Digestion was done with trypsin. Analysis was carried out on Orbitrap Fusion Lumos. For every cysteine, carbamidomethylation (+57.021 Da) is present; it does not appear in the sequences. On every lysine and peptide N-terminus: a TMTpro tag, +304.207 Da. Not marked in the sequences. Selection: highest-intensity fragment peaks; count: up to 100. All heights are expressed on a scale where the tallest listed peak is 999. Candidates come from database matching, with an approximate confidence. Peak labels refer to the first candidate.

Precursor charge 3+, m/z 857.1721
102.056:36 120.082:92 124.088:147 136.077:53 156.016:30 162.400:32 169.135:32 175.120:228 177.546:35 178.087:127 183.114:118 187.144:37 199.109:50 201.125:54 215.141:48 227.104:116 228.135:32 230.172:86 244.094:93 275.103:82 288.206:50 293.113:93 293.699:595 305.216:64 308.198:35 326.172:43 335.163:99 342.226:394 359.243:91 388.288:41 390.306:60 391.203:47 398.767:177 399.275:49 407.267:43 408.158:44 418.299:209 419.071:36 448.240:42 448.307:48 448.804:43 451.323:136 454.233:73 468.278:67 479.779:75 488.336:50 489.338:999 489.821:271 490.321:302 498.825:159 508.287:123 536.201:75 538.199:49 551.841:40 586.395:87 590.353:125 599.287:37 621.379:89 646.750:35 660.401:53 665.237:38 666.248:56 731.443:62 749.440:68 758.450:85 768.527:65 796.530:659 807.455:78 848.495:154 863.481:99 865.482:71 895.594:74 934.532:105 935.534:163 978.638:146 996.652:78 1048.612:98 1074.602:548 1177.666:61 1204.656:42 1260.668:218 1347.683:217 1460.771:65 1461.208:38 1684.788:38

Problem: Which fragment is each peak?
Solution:
mz,ion
175.120,y1 +R
288.206,y2 +L
359.243,y3 +A
621.379,y5 +YV
749.440,y6 +Q
848.495,y7 +V
1074.602,y9 +PE
1260.668,y11 +GE
1347.683,y12 +S
1460.771,y13 +L
418.299,b1 +L
489.338,b2 +A
586.395,b3 +P
796.530,b5 +PL
895.594,b6 +V
996.652,b7 +T
935.534,y17-17^2
978.638,b7-18
390.306,a1
183.114,internal-VT-18
187.144,internal-TL-28
199.109,internal-EP-28
201.125,internal-VT
215.141,internal-TL
227.104,internal-EP
228.135,internal-VQ
308.198,internal-PPL
326.172,internal-PEV
391.203,internal-VQY
407.267,internal-PPLV
454.233,internal-PEVQ
102.056,Imm-E
136.077,Imm-Y
305.216,cleaved tag

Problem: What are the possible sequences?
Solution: LAPPLVTLLSGEPEVQYVALR
Probability correct: 99%